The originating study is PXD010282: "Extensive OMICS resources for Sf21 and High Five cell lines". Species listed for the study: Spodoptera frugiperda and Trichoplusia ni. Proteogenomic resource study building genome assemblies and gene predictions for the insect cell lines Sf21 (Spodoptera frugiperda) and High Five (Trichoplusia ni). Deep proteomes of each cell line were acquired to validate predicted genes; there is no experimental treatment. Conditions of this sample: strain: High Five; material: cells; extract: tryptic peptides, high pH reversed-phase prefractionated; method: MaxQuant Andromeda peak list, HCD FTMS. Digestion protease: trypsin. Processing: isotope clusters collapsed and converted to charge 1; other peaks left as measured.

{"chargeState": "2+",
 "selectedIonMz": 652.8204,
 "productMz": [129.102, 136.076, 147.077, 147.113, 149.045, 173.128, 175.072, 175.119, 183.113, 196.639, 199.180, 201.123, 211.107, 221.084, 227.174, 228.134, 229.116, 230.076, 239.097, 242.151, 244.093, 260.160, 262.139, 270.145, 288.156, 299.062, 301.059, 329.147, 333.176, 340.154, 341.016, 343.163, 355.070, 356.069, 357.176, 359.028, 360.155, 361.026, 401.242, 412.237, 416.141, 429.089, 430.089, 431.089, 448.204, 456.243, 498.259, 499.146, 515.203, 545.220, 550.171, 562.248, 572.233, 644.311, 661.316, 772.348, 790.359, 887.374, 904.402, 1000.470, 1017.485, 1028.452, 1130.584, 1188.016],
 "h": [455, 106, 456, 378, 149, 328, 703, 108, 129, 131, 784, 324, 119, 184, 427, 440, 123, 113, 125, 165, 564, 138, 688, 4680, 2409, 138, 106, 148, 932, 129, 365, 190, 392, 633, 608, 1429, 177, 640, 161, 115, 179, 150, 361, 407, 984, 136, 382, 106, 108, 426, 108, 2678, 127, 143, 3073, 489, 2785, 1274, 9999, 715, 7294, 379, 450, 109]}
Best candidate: SSILNEVNDADK - near certain, 99%
Mods: none | Calculated mass: 1303.6256 Da | Mass error: +0.5 ppm | Bonds covered: 10 of 11 | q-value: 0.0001 | Protein's organism: Trichoplusia ni
Annotated peaks:
  129.102 y1-18
  147.077 a2
  147.113 y1
  173.128 SI-28 internal
  175.072 b2
  183.113 SI-18 internal
  199.180 IL-28 internal
  201.123 SI internal
  211.107 EV-18 internal
  227.174 IL internal
  228.134 LN internal
  229.116 EV internal
  230.076 ND internal
  244.093 NE internal
  260.160 a3
  262.139 y2
  270.145 b3-18
  288.156 b3
  329.147 VND internal
  333.176 y3
  343.163 NEV internal
  357.176 LNE internal
  401.242 b4
  416.141 NDAD internal
  448.204 y4
  456.243 LNEV internal
  498.259 b5-17
  545.220 y5-17
  562.248 y5
  644.311 p-17(2+)
  661.316 y6
  772.348 y7-18
  790.359 y7
  887.374 y8-17
  904.402 y8
  1000.470 y9-17
  1017.485 y9